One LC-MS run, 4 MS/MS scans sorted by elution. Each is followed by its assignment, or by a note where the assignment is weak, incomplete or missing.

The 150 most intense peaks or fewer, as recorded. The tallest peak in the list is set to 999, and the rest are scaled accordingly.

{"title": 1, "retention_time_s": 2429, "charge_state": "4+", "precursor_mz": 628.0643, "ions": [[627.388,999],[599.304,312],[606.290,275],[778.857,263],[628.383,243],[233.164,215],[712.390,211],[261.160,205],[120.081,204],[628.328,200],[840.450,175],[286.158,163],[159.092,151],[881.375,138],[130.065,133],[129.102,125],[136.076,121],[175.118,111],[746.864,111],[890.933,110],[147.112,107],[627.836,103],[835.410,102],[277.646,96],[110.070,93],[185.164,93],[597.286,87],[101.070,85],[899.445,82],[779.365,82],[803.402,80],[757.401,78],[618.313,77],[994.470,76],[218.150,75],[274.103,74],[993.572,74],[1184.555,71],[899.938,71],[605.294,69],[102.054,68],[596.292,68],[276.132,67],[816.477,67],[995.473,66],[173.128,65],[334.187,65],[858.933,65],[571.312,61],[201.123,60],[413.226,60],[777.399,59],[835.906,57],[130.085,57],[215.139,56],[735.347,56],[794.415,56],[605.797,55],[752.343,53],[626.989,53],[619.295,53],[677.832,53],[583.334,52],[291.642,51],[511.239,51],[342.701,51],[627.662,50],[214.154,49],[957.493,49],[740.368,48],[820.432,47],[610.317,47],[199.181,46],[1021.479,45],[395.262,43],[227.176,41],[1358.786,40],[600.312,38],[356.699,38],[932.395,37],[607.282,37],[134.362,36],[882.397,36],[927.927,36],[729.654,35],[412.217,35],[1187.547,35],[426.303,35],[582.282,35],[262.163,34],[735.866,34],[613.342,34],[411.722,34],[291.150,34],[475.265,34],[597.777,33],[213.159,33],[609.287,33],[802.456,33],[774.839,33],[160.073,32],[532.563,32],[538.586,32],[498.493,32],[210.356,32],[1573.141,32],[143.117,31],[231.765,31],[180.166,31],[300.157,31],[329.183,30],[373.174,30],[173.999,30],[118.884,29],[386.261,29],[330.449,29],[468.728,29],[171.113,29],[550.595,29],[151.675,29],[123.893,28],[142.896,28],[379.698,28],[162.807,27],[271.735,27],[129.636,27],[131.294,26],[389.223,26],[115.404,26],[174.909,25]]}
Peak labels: 101.070: a1; 102.054: imm. E; 110.070: imm. H; 129.102: y1-18; 130.085: y1-17; 136.076: imm. Y; 147.112: y1; 159.092: imm. W; 201.123: y2-17; 218.150: y2; 274.103: int(SDA); 291.150: b4-18^2+; 291.642: b4-17^2+; 300.157: b4^2+; 329.183: y3-17; 356.699: b5^2+; 373.174: int(SDAV); 411.722: b6-18^2+; 412.217: b6-17^2+; 413.226: b3; 511.239: y8^2+; 571.312: a4; 582.282: b4-17; 599.304: b4; 600.312: b4 isotope; 605.294: b10-17^2+; 605.797: b10-17^2+ isotope; 677.832: y11^2+; 712.390: b5; 735.347: y12^2+; 735.866: b12-18^2+; 778.857: y13^2+; 779.365: y13^2+ isotope; 803.402: y14-64^2+; 835.410: y14^2+; 835.906: y14^2+ isotope; 840.450: b6; 890.933: y15-17^2+; 899.445: y15^2+; 1021.479: y8; 1184.555: y9
Call: QRQWIQISDAVYHM[+15.9949]VYEQAK
Conf.: 99%
Competing matches: nothing close
Mods: oxidation on M14; Monoisotopic mass: 2508.2220 Da; Share of listed intensity explained: 35%; Protein's organism: Homo sapiens; Precursor neutral mass: 2508.228 Da

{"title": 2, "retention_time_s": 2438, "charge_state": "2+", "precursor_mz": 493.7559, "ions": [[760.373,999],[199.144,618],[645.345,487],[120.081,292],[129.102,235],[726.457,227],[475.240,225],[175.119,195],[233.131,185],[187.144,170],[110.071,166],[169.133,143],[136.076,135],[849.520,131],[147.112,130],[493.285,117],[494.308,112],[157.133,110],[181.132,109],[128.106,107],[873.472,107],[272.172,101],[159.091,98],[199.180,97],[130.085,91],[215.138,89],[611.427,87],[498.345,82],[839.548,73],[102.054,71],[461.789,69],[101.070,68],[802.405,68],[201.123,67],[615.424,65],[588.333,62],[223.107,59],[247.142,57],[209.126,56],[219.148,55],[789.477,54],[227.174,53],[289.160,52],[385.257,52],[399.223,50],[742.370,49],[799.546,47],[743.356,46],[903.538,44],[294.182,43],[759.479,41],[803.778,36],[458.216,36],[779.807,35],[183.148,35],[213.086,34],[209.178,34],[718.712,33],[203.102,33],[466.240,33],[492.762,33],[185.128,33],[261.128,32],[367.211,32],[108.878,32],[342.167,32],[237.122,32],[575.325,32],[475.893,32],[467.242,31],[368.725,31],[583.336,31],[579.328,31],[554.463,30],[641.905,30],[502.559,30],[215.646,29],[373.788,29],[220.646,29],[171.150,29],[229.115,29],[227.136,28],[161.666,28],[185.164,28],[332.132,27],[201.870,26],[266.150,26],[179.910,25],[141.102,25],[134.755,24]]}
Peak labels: 159.091: imm. W; 175.119: y1; 199.144: a2; 209.126: b2-18; 227.136: b2; 289.160: y2; 342.167: b3; 399.223: int(LDGL); 458.216: y3-17; 475.240: y3; 588.333: y4; 645.345: y5; 742.370: y6-18; 743.356: y6-17; 760.373: y6; 873.472: y7
Call: [+42.0106]-ALDGLWNR
Conf.: 99%
Competing matches: nothing close
Mods: acetylation on the N-terminus; Monoisotopic mass: 985.4981 Da; Share of listed intensity explained: 39%; Protein's organism: Homo sapiens; Precursor neutral mass: 985.497 Da

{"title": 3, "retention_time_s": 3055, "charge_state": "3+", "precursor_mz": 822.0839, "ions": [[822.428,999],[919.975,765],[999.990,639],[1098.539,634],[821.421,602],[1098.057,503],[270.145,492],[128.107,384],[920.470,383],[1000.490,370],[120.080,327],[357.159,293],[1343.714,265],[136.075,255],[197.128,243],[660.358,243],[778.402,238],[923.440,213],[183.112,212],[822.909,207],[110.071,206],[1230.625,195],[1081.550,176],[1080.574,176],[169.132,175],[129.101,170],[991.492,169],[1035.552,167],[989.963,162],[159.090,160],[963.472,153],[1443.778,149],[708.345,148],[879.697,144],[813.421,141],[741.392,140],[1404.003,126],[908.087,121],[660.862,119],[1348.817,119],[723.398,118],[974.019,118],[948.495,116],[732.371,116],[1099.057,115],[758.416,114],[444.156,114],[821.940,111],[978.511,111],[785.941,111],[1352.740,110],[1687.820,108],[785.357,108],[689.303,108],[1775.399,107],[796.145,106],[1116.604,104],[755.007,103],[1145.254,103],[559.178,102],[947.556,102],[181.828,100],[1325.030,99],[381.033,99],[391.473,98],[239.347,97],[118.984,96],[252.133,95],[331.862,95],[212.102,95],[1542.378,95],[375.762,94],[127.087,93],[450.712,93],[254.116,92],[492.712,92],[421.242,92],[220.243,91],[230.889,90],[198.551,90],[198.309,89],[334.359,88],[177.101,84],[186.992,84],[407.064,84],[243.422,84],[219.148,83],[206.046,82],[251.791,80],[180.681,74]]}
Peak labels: 110.071: imm. H; 120.080: imm. F; 128.107: a1; 252.133: b2-18; 270.145: b2; 357.159: int(PVC[+57.0215]); 444.156: int(C[+57.0215]PAD); 732.371: y19^3+; 778.402: y13^2+; 919.975: y16^2+; 920.470: y16^2+ isotope; 948.495: b17-18^2+; 978.511: y8; 991.492: y17-17^2+; 999.990: y17^2+; 1000.490: y17^2+ isotope; 1098.057: y19^2+; 1098.539: y9-17
Call: [+42.0106]-INPVC[+57.0215]PADLVIDHSIQVDFNR
Conf.: 90%
Competing matches: nothing close
Mods: acetylation on the N-terminus and carbamidomethylation on C5; Monoisotopic mass: 2463.2216 Da; Share of listed intensity explained: 37%; Protein's organism: Homo sapiens; Precursor neutral mass: 2463.230 Da

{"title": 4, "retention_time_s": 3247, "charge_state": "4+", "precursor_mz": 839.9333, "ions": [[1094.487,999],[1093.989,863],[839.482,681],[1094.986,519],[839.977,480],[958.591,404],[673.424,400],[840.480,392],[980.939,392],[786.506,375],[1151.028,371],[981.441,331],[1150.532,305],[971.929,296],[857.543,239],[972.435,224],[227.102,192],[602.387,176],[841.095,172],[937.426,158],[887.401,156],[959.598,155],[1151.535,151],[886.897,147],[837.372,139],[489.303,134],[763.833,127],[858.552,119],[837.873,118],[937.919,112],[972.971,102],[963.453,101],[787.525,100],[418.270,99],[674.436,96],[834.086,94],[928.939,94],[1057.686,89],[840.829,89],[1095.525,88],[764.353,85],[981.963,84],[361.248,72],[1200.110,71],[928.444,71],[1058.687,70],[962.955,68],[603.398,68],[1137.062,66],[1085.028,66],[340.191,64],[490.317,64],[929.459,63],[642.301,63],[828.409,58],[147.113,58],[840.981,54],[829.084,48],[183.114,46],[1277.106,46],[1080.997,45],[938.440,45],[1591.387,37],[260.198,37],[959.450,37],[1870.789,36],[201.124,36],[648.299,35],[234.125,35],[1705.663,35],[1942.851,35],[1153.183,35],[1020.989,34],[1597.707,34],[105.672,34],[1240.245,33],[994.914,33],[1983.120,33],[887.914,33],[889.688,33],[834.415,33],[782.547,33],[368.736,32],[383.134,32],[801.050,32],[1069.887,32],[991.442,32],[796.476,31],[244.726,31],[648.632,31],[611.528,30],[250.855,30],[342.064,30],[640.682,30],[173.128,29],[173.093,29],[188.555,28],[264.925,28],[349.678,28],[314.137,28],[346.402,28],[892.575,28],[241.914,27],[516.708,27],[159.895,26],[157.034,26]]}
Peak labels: 147.113: y1; 173.093: int(TA); 201.124: y4-17^2+; 227.102: int(PE); 260.198: y2; 314.137: int(SPE); 361.248: y3; 418.270: y4; 489.303: y5; 602.387: y6; 673.424: y7; 763.833: b14^2+; 786.506: y8; 837.372: b15^2+; 837.873: b15^2+ isotope; 857.543: y9; 858.552: y9 isotope; 886.897: b16^2+; 887.401: b16^2+ isotope; 937.426: b17^2+; 958.591: y10; 959.598: y10 isotope; 971.929: b18-18^2+; 972.435: b18-18^2+ isotope; 980.939: b18^2+; 981.441: b18^2+ isotope; 1093.989: b20^2+; 1094.487: b20^2+ isotope; 1094.986: b20^2+ 2nd isotope; 1150.532: b21^2+; 1151.028: b21^2+ isotope; 1151.535: b21^2+ 2nd isotope; 1277.106: b24-18^2+; 1942.851: b18-18
Call: N[+0.9840]FTGRNDANPETHAFVTSPEIVTALAIAGTLK
Conf.: 45%
Competing matches: NFTGRNDAN[+0.9840]PETHAFVTSPEIVTALAIAGTLK [30%]; NFTGRN[+0.9840]DANPETHAFVTSPEIVTALAIAGTLK [20%]
The peaks do not settle the modification site.
Protein's organism: Homo sapiens; Precursor neutral mass: 3355.704 Da

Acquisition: Taxonomy: Homo sapiens. The enzyme used for digestion was trypsin. Which fragmentation method? HCD.